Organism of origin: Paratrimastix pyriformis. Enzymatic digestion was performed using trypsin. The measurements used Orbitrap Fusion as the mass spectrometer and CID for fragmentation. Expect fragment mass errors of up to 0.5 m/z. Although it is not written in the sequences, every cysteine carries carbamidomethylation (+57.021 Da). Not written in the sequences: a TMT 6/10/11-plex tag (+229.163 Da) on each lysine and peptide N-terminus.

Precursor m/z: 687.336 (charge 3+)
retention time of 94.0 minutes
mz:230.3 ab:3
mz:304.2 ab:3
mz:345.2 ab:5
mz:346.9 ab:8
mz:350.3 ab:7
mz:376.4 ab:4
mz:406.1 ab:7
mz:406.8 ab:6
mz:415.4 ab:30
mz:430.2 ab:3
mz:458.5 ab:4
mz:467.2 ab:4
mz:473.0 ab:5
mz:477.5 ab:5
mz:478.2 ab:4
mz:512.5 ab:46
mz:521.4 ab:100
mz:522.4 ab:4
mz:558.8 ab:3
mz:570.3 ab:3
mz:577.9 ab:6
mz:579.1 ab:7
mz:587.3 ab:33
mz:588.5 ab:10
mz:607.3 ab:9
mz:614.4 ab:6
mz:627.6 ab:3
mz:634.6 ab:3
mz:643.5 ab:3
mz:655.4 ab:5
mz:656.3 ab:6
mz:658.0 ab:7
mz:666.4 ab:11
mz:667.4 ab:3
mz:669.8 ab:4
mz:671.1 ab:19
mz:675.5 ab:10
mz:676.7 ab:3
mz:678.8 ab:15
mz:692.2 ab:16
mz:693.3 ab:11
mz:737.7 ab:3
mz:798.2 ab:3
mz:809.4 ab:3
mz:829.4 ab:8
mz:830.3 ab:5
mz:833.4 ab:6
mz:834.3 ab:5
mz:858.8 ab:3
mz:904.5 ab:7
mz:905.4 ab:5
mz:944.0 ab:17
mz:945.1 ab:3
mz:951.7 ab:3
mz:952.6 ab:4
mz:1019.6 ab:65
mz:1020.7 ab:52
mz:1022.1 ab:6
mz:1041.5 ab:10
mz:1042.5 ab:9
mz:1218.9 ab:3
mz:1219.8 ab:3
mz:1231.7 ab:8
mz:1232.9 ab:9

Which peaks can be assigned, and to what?
304.2 = y2, 467.2 = y3, 692.2 = y5, 346.9 = y5^2, 829.4 = y6, 415.4 = y6^2, 1041.5 = y8, 521.4 = y8^2, 614.4 = y10^2, 345.2 = b1, 587.3 = b3, 833.4 = b5, 904.5 = b6, 1019.6 = b7, 558.8 = b8^2, 1231.7 = b9, 678.8 = y11-18^2, 607.3 = b9-18^2, 430.2 = a2, 830.3 = y6+i, 1020.7 = b7+i

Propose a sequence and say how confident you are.
DLEVFADPDHPQYER
Estimated confidence: 99%

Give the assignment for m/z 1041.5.
Identity of m/z 1041.5: y8 - the last 8 residues (PDHPQYER), charge 1+.

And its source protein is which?
Inositol 1 (PAPYR_211, A0ABQ8UZI5), residues 1777 to 1791.